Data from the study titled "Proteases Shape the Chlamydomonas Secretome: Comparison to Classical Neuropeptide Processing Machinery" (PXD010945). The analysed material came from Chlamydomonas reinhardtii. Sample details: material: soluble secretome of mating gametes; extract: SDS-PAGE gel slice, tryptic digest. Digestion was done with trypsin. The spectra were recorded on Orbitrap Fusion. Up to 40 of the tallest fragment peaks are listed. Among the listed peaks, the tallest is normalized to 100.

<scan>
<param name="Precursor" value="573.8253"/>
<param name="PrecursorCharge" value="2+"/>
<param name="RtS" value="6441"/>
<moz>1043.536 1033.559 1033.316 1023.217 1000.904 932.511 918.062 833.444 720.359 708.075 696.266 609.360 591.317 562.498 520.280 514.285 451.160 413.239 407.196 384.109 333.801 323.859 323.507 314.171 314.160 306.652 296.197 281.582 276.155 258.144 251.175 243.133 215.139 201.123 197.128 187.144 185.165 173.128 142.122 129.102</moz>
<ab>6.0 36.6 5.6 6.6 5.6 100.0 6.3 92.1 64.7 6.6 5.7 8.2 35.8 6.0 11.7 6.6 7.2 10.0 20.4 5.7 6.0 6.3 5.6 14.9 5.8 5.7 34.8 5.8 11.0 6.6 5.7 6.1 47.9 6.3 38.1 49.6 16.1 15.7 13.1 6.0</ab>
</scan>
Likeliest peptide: ITVIEALMEK
Assignment confidence: 0.99
Also possible: none
Modifications: none; Precursor mass error: -0.5 ppm; Explained intensity: 82%; Backbone bonds with an ion: 8 of 9; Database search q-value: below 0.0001; Order not shown by the fragments: E9-K10
Matched peaks:
129.102,y(1)-H2O
173.128,internal-TV-CO
187.144,a(2)
197.128,b(2)-H2O
201.123,internal-TV
215.139,b(2)
243.133,internal-IE
258.144,y(2)-H2O
276.155,y(2)
296.197,b(3)-H2O
314.171,internal-IEA
407.196,y(3)
413.239,internal-VIEA
520.280,y(4)
591.317,y(5)
609.360,b(6)-H2O
720.359,y(6)
833.444,y(7)
932.511,y(8)
1033.559,y(9)